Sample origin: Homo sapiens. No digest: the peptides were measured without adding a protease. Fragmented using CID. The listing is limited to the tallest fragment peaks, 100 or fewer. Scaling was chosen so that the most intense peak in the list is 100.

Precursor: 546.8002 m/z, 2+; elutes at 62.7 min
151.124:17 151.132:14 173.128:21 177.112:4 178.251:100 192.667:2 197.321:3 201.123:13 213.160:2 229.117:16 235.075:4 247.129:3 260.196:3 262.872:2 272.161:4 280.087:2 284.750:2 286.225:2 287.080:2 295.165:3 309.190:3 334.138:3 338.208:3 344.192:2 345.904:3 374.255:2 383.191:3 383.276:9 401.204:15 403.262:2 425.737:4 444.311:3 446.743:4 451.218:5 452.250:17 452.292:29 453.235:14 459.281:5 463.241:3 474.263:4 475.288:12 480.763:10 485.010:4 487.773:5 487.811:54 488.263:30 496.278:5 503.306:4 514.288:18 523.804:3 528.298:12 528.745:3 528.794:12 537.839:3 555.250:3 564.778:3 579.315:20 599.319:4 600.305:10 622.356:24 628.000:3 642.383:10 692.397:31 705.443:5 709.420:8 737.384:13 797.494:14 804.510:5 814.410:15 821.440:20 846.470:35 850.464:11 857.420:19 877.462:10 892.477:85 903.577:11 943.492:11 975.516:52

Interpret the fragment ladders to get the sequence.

At charge 2+, a precursor m/z of 546.8002 gives a neutral mass of 1091.586 Da.

y series, reading in from the C-terminus, initial value water plus a proton (19.018):
y2 247.129: +228.111 = possibly D + L/I, or E + V, or M + P (order not shown)
y4 451.218: +204.089 = possibly F + G (order not shown)
y5 579.315: +128.097 = K
y6 692.397: +113.082 = L/I
y7 821.440: +129.043 = E
y8 892.477: +71.037 = A
From the end of the y ladder to the whole peptide (MH+): 200.12 = possibly L/I + S, or T + V (order not shown)

b ladder from the N-terminus, baseline proton = 1.007:
b2 201.123: +200.116 = possibly L/I + S, or T + V (order not shown)
b3 272.161: +71.038 = A
b4 401.204: +129.043 = E
b5 514.288: +113.084 = L/I
b6 642.383: +128.095 = K
b8 846.470: +204.087 = possibly F + G (order not shown)
b9 975.516: +129.046 = E
Interval from the last b ion to the full peptide (MH+ less H2O): 99.07 = V

Reading, N- to C-terminus: <200.116>AELK<204.087>EV (unresolved stretches are given as masses). Mass does not tell L from I, so L stands for either.

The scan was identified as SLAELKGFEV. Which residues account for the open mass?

200.116: SL, 200.116 by calculation
204.087: GF, 204.090 by calculation
The peptide's calculated mass is 1091.586 Da.

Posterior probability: 0.99
Annotated peaks:
- y2, 247.129
- y4, 451.218
- y5, 579.315
- y6, 692.397
- y7, 821.440
- y8, 892.477
- y8++, 446.743
- b2, 201.123
- b3, 272.161
- b4, 401.204
- b5, 514.288
- b6, 642.383
- b8, 846.470
- b9, 975.516
- b9++, 488.263
- y2-H2O, 229.117
- b4-H2O, 383.191
- b5-H2O, 496.278
- a2, 173.128
- internal-GFE, 334.138
Likely also present: RLLPPGAVVAV, charge 2, m/z 546.35; its peaks: b3 383.276, b7 705.443, y8 709.420, b8 804.510, b9 903.577